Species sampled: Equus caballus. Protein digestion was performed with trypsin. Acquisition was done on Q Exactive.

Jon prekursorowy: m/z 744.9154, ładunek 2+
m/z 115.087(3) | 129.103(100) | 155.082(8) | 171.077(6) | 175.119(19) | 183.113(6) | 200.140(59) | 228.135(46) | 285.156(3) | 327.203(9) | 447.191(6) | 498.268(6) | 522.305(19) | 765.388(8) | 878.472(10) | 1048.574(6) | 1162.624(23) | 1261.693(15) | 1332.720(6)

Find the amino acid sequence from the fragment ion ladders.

Precursor m/z 744.9154, charge 2+, neutral mass 1487.816 Da.

y-ion series, C-terminus onward, starting at 19.018 (water plus a proton):
y1 175.119: +156.101 = R
y 522.305: +347.186 = residues left unassigned
y 765.388: +243.083 = a gap that may be D + Q, or E + N, or G + W (this step gives no order)
y 878.472: +113.084 = L/I
y 1048.574: +170.102 = a gap that may be A + V, or G + L/I (this step gives no order)
y 1162.624: +114.050 = N
y 1261.693: +99.069 = V
y 1332.720: +71.027 = A
Mass difference, last y ion to MH+: 156.10 = V with the terminal +57.02

b ladder as read from the N-terminus, with a proton (1.007) as the base:
b2 228.135: +227.128 = a gap that may be A + R, or L/I + N, or Q + V (this step gives no order)
b3 327.203: +99.068 = V
b5 498.268: +171.065 = a gap that may be G + N (this step gives no order)

b 498.268 plus y 1048.574 differs from the neutral mass plus two protons by 57.01 = G
b 498.268 plus y 878.472 differs from the neutral mass plus two protons by 113.09 = L/I

These singly charged ions give only part of the sequence: [Carbamidomethyl]-VAVNGLL{243.083}{347.186}R. L is written for L/I.

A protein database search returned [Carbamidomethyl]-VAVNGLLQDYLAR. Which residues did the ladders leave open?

243.083 = QD (calculated 243.086)
347.186 = YLA (calculated 347.185)
Peptide mass: 1487.810 Da (calculated).

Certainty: 0.85
Assignments: 129.103 = a1, 175.119 = y1, 200.140 = a2, 228.135 = b2, 285.156 = int. AVN, 327.203 = b3, 498.268 = b5, 522.305 = y4, 765.388 = y6, 878.472 = y7, 1048.574 = y9, 1162.624 = y10, 1261.693 = y11, 1332.720 = y12